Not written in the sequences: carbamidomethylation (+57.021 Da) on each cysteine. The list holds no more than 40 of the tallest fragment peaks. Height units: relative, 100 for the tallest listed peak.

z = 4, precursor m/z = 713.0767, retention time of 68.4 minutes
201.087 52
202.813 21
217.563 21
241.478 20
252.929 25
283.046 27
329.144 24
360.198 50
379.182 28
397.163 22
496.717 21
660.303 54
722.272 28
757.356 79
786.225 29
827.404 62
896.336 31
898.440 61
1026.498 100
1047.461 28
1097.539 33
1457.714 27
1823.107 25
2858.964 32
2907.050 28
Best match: GRYDDDSSFAQLNAHLSSQPGGADANR (0.60)
Assigned peaks:
360.198,y3
379.182,y8 2+
660.303,y7
722.272,b6
757.356,y8
896.336,b8

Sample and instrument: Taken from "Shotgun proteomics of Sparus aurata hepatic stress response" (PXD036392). The sample is from Sparus aurata. Sample conditions: material: liver; trial: overcrowding; time: 54 days. Protease used: trypsin. MS used: Q Exactive.